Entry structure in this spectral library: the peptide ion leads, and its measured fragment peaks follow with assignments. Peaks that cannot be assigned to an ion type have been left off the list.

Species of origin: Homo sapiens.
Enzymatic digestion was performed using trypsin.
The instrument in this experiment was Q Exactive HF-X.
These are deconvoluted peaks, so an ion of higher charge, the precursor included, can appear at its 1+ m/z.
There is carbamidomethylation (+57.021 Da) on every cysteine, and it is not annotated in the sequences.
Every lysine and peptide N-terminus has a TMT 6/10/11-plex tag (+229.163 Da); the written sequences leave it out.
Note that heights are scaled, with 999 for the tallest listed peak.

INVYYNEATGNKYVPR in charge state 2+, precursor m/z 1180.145
* 112.087|23 = imm. R-NH3
* 175.119|78 = y1
* 230.171|999 = cleaved tag
* 255.146|48 = y2-NH3
* 272.172|220 = y2
* 315.260|372 = a1
* 343.255|402 = b1
* 371.241|51 = y3
* 429.303|65 = a2
* 457.298|629 = b2
* 528.372|318 = a3
* 534.304|50 = y4
* 556.367|362 = b3
* 691.435|67 = a4
* 719.430|236 = b4
* 854.499|38 = a5
* 882.494|86 = b5
* 891.563|31 = y5
* 988.580|29 = y6-NH3
* 996.536|63 = b6
* 1062.628|67 = y7
* 1097.586|22 = a7
* 1107.562|26 = b7-H2O
* 1125.580|67 = b7
* 1163.680|61 = y8
* 1196.618|29 = b8
* 1234.712|156 = y9
* 1363.755|56 = y10
* 1460.772|32 = y11-NH3
* 1477.797|130 = y11
* 1623.835|22 = y12-NH3
* 1640.861|164 = y12
* 1786.900|27 = y13-NH3
* 1797.996|34 = a12
* 1803.925|203 = y13
* 1825.988|67 = b12
* 1902.995|68 = y14
* 1961.057|58 = a13
* 1989.052|122 = b13
* 2000.009|35 = y15-NH3
* 2017.036|150 = y15
* 2060.126|34 = a14
* 2088.120|97 = b14
* 2359.287|976 = precursor
Estimated probability: 99%

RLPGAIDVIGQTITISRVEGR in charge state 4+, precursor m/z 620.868
* 101.071|41 = imm. Q
* 112.087|33 = imm. R-NH3
* 158.093|29 = y1-NH3
* 175.120|102 = y1
* 186.088|46 = int. GQ
* 193.640|43 = b1^2
* 229.119|26 = int. ID
* 230.171|250 = cleaved tag
* 232.141|174 = y2
* 269.125|30 = int. GQT-H2O
* 287.136|30 = int. GQT
* 460.252|29 = y4
* 482.330|55 = b2-NH3
* 636.405|72 = b4-NH3
* 653.432|38 = b4
* 686.359|61 = y6-NH3
* 696.474|124 = a5
* 724.469|105 = b5
* 799.445|29 = y7-NH3
* 809.558|83 = a6
* 837.553|41 = b6
* 900.493|113 = y8-NH3
* 935.555|54 = b7-NH3
* 952.581|999 = b7
* 1013.575|27 = y9-NH3
* 1030.603|32 = y9
* 1051.651|271 = b8
* 1114.626|29 = y10-NH3
* 1131.652|58 = y10
* 1164.735|108 = b9
* 1221.757|91 = b10
* 1259.710|32 = y11
* 1298.720|33 = y12-H2O
* 1316.733|379 = y12
* 1349.815|77 = b11
* 1429.817|191 = y13
* 1432.851|37 = b12-H2O
* 1450.863|30 = b12
* 1528.886|146 = y14
* 1643.912|114 = y15
* 2249.329|29 = b19
Estimated probability: 99%

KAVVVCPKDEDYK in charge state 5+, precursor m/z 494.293
* 102.055|59 = imm. E
* 133.043|272 = imm. C(cam)
* 136.076|154 = imm. Y
* 230.171|795 = cleaved tag
* 376.277|466 = y1
* 539.340|219 = y2
* 570.346|135 = int. PKD
* 630.472|61 = a2
* 654.368|93 = y3
* 658.467|173 = b2
* 729.541|232 = a3
* 757.535|769 = b3
* 814.417|67 = int. PKDED
* 828.609|197 = a4
* 856.604|999 = b4
* 927.678|113 = a5
* 955.673|543 = b5
* 1087.708|75 = a6
* 1115.703|68 = b6
* 1352.750|247 = y7
* 1929.112|60 = b11
Estimated probability: 99%

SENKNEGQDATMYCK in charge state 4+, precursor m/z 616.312
* 101.071|56 = imm. Q
* 102.055|44 = imm. E
* 104.053|178 = imm. M
* 133.043|49 = imm. C(cam)
* 136.076|527 = imm. Y
* 186.088|37 = int. GQ
* 230.171|652 = cleaved tag
* 244.093|35 = int. EN
* 317.203|44 = b1
* 376.277|505 = y1
* 446.245|59 = b2
* 536.308|766 = y2
* 699.372|490 = y3
* 830.411|116 = y4
* 889.553|72 = a4
* 917.548|210 = b4
* 1003.596|49 = a5
* 1031.592|242 = b5
* 1132.640|116 = a6
* 1160.635|388 = b6
* 1200.634|55 = b7-NH3
* 1217.658|279 = b7
* 1317.719|99 = a8
* 1345.716|181 = b8
* 1443.719|123 = b9-NH3
* 1460.743|999 = b9
* 1531.781|305 = b10
* 1604.833|93 = a11
* 1614.817|316 = b11-H2O
* 1632.828|166 = b11
Estimated probability: 99%